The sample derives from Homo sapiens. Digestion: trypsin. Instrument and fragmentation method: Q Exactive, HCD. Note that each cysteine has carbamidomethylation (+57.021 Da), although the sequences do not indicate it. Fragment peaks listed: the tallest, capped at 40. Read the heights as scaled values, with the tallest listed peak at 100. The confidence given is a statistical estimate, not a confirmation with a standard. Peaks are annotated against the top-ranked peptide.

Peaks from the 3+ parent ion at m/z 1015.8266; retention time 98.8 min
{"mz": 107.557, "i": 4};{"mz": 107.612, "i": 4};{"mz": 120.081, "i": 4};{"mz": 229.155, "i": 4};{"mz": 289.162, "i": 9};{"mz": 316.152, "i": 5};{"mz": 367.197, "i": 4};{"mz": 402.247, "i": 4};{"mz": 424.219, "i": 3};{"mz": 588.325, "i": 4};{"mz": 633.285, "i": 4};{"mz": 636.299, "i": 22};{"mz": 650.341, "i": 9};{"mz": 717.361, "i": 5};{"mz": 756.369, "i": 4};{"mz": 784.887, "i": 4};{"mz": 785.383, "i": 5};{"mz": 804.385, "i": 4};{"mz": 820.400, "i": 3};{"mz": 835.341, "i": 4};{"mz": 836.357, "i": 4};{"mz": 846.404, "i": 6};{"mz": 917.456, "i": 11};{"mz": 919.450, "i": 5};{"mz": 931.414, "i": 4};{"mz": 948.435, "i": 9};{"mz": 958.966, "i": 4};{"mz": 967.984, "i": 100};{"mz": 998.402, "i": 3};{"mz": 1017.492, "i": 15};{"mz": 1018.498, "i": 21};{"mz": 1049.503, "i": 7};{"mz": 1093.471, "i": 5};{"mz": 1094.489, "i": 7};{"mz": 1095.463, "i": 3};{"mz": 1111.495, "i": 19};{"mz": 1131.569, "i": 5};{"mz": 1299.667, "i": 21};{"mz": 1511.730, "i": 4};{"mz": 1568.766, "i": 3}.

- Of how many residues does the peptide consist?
  28 residues long.

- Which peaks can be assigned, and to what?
  289.162 is y3, 402.247 is y4, 588.325 is y5, 717.361 is y6, 846.404 is y7, 917.456 is y8, 1018.498 is y9, 1131.569 is y10, 1299.667 is y12, 650.341 is y12(2+), 1511.730 is y14, 756.369 is y14(2+), 1568.766 is y15, 784.887 is y15(2+), 820.400 is y16(2+), 919.450 is y18(2+), 967.984 is y19(2+), 1049.503 is y20(2+), 316.152 is b3, 835.341 is b7, 948.435 is b8, 1111.495 is b9, 958.966 is y19-18(2+), 931.414 is b8-17, 1093.471 is b9-18, 1094.489 is b9-17, 367.197 is PPTA internal, 424.219 is PPTAG internal, 120.081 is immonium F, 785.383 is y15(2+) isotope

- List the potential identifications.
  SDLFQEDLYPPTAGPDPALTAEEWLGGR 0.99

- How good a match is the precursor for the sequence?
  The expected m/z is 1015.8207, making the error +5.8 ppm.

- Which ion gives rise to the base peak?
  The annotation at m/z 967.984 is y19(2+), which stands for the last 19 residues (PPTAGPDPALTAEEWLGGR), charge 2+.